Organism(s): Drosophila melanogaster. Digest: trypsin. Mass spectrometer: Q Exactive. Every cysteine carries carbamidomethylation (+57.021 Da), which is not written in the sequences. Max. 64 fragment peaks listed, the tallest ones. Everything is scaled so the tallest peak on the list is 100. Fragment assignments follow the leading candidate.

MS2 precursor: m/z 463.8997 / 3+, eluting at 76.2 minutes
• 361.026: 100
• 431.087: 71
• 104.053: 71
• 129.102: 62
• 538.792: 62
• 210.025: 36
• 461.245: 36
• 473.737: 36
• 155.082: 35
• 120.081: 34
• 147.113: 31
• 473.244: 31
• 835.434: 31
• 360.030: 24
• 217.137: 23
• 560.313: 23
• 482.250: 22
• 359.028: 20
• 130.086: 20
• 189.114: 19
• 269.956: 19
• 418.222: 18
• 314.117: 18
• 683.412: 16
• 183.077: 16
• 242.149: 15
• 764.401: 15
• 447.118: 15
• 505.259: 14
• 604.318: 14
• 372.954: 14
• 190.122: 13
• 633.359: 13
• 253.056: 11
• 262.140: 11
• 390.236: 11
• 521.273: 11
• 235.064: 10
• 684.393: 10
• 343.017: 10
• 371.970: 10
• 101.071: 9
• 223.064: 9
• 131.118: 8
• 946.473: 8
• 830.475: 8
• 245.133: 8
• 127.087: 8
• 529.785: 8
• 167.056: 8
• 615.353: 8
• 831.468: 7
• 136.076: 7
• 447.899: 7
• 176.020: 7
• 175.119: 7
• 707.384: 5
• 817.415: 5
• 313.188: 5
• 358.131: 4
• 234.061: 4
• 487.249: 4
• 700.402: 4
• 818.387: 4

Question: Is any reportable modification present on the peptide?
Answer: Yes. What should be reported: cyclisation to pyroglutamate on the N-terminus.

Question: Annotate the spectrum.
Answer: 101.071 is immonium Q, 104.053 is immonium M, 129.102 is y1-H2O, 130.086 is y1-NH3, 147.113 is y1, 155.082 is a2, 183.077 is b2, 217.137 is internal-ML-CO, 242.149 is internal-LQ, 245.133 is internal-ML, 262.140 is y2, 313.188 is internal-LQA, 314.117 is b3, 390.236 is y3, 418.222 is y7++, 473.244 is y8-H2O++, 473.737 is y8-NH3++, 482.250 is y8++, 487.249 is y4-H2O, 505.259 is y4, 529.785 is y9-H2O++, 538.792 is y9++, 604.318 is y10++, 615.353 is y5-H2O, 633.359 is y5, 764.401 is y6, 835.434 is y7, 946.473 is y8-NH3

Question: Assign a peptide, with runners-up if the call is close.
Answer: [-17.0265]-QAMLQAMKDKDK
Probability correct: 0.99
Also possible: none

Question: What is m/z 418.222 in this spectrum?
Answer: m/z 418.222 is identified as y7++, representing the last 7 residues (AMKDKDK), charge 2+.

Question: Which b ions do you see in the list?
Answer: b2 and b3.

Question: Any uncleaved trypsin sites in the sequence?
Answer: 2 (after K8 and K10).

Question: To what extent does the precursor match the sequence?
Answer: m/z calculated: 463.9003. Resulting error: -1.4 ppm.